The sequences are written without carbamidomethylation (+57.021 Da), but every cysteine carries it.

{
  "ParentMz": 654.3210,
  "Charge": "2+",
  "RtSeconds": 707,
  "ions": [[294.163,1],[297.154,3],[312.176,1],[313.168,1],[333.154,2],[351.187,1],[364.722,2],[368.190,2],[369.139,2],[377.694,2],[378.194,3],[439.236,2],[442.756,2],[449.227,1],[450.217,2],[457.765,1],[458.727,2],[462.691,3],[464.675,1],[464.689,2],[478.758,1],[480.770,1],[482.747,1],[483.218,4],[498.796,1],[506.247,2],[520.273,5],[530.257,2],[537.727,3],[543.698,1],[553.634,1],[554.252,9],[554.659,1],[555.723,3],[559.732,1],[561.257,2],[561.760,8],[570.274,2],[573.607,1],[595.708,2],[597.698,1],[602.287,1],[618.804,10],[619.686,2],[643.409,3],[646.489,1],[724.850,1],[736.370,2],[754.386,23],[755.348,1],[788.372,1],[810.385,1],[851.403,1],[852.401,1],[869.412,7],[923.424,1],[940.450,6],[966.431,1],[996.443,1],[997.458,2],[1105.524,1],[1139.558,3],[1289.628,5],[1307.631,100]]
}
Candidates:
  APQAADPHAHHR: 99%
Modifications: none | Calculated mass: 1306.6279 Da | Precursor mass error: -0.4 ppm | Intensity explained: 72% | Cleavages seen: 8 of 11 | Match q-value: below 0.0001 | Organism: Caulobacter vibrioides | Order taken from the database: P7-H8, A9-H10, H11-R12
Ions assigned: 1307.631 (p) | 754.386 (y6) | 618.804 (y11(2+)) | 554.252 (b6) | 561.760 (y10-NH3(2+)) | 869.412 (y7) | 940.450 (y8) | 520.273 (y4) | 483.218 (internal-HAHH) | 1139.558 (y10) | 297.154 (b3) | 368.190 (b4) | 439.236 (b5) | 506.247 (y9(2+)) | 377.694 (y6(2+)) | 570.274 (y10(2+)) | 788.372 (b8) | 923.424 (y8-NH3) | 312.176 (y2) | 851.403 (y7-H2O) | 852.401 (y7-NH3)

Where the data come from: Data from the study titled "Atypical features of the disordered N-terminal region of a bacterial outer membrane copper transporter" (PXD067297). Material from Caulobacter vibrioides NA1000 was analysed. Experimental condition: strain: NA1000; medium: PYE. Digestion protease: trypsin. Instrument of acquisition: timsTOF Pro.